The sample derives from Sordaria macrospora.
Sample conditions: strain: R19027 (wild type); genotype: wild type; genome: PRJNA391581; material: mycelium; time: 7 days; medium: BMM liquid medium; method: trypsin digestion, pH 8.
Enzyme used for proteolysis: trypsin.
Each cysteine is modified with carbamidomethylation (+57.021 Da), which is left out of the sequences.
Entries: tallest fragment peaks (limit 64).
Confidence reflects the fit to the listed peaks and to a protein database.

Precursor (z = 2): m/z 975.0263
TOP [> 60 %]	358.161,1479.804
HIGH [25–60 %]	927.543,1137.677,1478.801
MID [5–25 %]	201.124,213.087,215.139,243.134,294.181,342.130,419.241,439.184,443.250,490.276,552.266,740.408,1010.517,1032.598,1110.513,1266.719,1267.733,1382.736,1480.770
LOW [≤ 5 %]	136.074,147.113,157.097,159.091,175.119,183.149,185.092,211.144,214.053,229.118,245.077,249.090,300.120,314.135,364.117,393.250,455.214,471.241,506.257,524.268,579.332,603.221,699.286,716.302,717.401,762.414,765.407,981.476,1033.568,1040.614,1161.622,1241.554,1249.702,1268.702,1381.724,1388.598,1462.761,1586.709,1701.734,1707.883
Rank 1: IEDIPDEPIPLNLAPFR
Estimated probability: 0.99
Alternatives: n/a
Chemical formula: C90H141N21O27; Theoretical neutral mass: 1948.0306 Da; Backbone bonds with an ion: 11 of 16; Protein match: Glycylpeptide N-tetradecanoyltransferase (SMACR_07452, A0A8S8ZCQ8); Protein positions: 188-204; Observed mass: 1948.038 Da
Fragment annotation:
175.119 → y1
183.149 → int(IP-CO)
185.092 → int(PD-CO)
201.124 → int(DI-CO)
211.144 → int(IP)
213.087 → int(PD)
215.139 → a2
229.118 → int(DI)
243.134 → b2
245.077 → int(ED)
342.130 → int(PDE)
358.161 → b3
419.241 → y3
439.184 → int(PDEP)
443.250 → a4
455.214 → int(EDIP)
471.241 → b4
490.276 → y4
552.266 → int(PDEPI)
717.401 → y6
927.543 → y8
1040.614 → y9
1137.677 → y10
1249.702 → y11-NH3
1266.719 → y11
1478.801 → y13
1479.804 → y13 13C